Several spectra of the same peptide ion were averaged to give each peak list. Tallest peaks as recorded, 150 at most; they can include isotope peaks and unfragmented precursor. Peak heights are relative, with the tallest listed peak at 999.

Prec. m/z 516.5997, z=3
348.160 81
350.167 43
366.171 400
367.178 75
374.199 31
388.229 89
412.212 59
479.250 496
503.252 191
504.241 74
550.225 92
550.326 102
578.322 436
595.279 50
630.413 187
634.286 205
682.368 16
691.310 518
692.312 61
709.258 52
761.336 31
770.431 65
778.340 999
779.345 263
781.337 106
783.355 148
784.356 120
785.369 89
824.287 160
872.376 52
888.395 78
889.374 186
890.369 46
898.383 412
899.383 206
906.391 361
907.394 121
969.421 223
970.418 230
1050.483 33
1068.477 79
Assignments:
y3: 388.229
y4: 503.252
y5: 634.286
y6: 691.310
y7: 778.340
y8: 906.391
b8: 770.431
y8-H2O: 888.395
y8-NH3: 889.374
y11-H2O^2+: 595.279
y6 iso1: 692.312
y7 iso1: 779.345
y8-NH3 iso1: 890.369
y8 iso1: 907.394
Candidate peptides:
  AVGLTSLQSGMDNVR [fairly confident, 90%]
Mods: none
Monoisotopic mass: 1546.7773 Da
Explained intensity: 44%
Bonds covered: 6 of 14
Order taken from the database: A1-L7, N13-R15

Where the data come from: The sample comes from Zea mays. MS2 fragmentation method: CID.